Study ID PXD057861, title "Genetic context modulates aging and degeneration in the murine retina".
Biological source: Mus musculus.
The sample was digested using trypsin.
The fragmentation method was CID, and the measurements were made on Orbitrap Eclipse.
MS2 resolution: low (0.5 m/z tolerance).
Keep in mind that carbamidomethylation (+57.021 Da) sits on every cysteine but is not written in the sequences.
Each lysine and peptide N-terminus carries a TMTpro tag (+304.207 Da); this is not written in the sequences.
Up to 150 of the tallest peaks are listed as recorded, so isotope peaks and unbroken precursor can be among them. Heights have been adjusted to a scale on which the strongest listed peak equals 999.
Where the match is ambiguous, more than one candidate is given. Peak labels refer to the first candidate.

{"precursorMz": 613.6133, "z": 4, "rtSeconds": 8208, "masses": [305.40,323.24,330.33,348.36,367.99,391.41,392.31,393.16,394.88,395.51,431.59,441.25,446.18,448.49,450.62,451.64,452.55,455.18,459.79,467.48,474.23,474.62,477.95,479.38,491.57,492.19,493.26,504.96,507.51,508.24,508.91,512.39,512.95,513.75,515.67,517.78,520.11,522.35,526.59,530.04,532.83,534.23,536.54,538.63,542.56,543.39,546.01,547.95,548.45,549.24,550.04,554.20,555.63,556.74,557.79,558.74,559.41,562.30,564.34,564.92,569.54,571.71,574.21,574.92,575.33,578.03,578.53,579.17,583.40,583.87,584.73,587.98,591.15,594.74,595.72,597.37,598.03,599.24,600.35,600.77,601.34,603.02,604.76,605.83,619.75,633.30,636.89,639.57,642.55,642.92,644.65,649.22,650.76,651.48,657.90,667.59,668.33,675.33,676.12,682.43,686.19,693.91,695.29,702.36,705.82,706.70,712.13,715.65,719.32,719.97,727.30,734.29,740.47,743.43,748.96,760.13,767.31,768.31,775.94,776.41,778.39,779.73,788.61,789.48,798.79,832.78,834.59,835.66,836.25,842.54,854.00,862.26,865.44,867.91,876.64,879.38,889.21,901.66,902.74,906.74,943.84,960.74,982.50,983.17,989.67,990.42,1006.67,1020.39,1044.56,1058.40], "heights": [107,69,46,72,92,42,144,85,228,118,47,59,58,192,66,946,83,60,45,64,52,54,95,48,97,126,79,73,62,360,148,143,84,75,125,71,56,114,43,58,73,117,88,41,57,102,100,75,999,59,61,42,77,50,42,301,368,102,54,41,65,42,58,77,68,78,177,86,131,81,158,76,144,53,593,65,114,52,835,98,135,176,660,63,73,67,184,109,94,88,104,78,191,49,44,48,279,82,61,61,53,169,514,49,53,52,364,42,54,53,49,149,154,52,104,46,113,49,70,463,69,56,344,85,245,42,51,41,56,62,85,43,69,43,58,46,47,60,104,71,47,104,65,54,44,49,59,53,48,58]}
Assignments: 451.64 = y1 +K | 595.72 = y3 +SG | 712.13 = y12++ | 776.41 = y13++ +Q | 604.76 = b3 +DLA | 788.61 = b5 +AL | 798.79 = b13++ | 491.57 = y2-NH3 | 515.67 = b2-H2O or b7++ | 452.55 = y1 13C | 605.83 = b3 13C | 789.48 = b5 13C
Best hit: DLAALLQSGLPLVSSSSGK
ID confidence: 99%
PTMs: only the fixed ones | Elemental formula: C96[13C]14H189N23[15N]4O34 | Theoretical neutral mass: 2450.4241 Da | Precursor error: -0.0 ppm | Matched intensity: 23% | Bond coverage: 7 of 18 | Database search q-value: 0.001 | Protein's organism: Mus musculus | Observed mass: 2450.424 Da